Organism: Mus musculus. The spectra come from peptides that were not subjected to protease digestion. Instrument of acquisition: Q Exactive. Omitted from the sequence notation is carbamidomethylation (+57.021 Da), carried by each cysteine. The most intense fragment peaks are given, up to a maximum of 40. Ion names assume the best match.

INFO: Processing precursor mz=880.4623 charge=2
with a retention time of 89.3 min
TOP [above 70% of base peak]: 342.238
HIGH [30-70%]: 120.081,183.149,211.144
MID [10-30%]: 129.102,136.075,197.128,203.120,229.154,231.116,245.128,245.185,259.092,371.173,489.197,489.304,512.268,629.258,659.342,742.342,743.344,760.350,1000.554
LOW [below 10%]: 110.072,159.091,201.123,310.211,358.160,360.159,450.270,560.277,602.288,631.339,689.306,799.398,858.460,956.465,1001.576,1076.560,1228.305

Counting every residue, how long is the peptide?
Its length is 16 residues.

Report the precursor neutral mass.
1758.910 Da, which is the difference m/z − 1.00728 multiplied by 2.

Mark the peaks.
* 245.185 = y2+ +LL
* 342.238 = y3+ +P
* 489.304 = y4+ +F
* 1000.554 = y9+
* 231.116 = b2+ +MV
* 360.159 = b3+ +E
* 489.197 = b4+ +E
* 602.288 = b5+ +L
* 689.306 = b6+ +S
* 760.350 = b7+ +A
* 956.465 = b9+ +PV
* 742.342 = b7-H2O+
* 203.120 = a2+
* 183.149 = int(PL-CO)
* 197.128 = int(PV)
* 201.123 = int(LS)
* 211.144 = int(PL)
* 245.128 = int(FP)
* 259.092 = int(EE)
* 310.211 = int(PVL)
* 358.160 = int(VEE)
* 512.268 = int(PVLSD)
* 120.081 = imm. F

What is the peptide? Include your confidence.
MVEELSAPVLSDFPLL, 0.99

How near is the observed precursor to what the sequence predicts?
Theory gives m/z 880.4630; the error is then -0.8 ppm.

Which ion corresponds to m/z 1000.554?
Assignment for m/z 1000.554: y9+, i.e. the last 9 residues (PVLSDFPLL), charge 1+.

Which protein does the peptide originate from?
Glutathione S-transferase A4 (Gsta4, P24472), residues 166 to 181.

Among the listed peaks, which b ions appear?
b2, b3, b4, b5, b6, b7 and b9.